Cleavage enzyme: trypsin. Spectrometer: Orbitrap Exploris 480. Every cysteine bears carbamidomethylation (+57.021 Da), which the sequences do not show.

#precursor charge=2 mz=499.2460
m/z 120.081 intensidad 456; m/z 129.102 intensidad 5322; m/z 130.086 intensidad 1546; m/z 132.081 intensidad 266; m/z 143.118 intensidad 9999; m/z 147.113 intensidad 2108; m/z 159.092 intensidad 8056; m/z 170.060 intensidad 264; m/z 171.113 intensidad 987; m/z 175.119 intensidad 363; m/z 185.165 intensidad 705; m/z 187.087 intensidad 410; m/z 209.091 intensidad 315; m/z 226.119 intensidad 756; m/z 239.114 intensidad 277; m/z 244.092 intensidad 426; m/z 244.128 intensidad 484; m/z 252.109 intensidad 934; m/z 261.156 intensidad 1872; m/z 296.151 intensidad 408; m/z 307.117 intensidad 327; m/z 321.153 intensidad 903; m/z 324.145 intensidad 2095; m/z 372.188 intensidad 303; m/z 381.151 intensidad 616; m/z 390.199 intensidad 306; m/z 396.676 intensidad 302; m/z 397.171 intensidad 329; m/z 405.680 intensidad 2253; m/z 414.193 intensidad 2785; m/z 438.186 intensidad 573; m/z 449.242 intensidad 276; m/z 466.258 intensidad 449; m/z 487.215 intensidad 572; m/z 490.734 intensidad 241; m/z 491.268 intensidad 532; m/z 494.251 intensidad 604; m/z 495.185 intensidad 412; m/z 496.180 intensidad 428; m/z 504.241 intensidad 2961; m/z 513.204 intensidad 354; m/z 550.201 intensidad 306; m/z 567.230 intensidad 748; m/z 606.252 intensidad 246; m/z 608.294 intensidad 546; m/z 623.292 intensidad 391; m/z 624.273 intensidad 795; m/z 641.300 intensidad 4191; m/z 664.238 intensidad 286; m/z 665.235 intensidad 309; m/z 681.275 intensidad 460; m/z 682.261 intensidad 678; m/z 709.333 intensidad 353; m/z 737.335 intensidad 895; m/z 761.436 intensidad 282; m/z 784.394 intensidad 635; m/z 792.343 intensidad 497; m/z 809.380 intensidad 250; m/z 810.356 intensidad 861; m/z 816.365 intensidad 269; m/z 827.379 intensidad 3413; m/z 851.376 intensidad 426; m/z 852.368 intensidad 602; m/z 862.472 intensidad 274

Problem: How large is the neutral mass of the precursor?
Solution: 996.477 Da, i.e. (m/z − 1.00728) × 2.

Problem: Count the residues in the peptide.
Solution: Number of residues: 8.

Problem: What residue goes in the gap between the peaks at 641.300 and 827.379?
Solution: The spacing comes out at 186.079. That corresponds to tryptophan (W), residue mass 186.079.

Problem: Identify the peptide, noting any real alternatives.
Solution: GIWHNENK
Conf.: confident, 99%
Other contenders: none found

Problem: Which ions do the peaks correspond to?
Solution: y1-H2O+ = 129.102, y1-NH3+ = 130.086, a2+ = 143.118, y1+ = 147.113, Imm-W = 159.092, b2+ = 171.113, internal NE = 244.092, y2-NH3+ = 244.128, internal HN = 252.109, y2+ = 261.156, internal WH-CO = 296.151, y5++ = 321.153, internal WH = 324.145, y3-H2O+ = 372.188, internal HNE = 381.151, y3+ = 390.199, y6-NH3++ = 405.680, y6++ = 414.193, internal WHN = 438.186, a4+ = 466.258, y4-NH3+ = 487.215, precursor-NH3++ = 490.734, b4+ = 494.251, y4+ = 504.241, internal WHNE = 567.230, b5+ = 608.294, y5-H2O+ = 623.292, y5-NH3+ = 624.273, y5+ = 641.300, b6+ = 737.335, y6-NH3+ = 810.356, y6+ = 827.379, b7+ = 851.376

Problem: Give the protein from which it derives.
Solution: creatine kinase (ckmb, A0A8C4FDU7), residues 220 to 227.

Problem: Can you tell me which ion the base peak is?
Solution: m/z 143.118: a2+, the first 2 residues (GI), charge 1+, minus CO.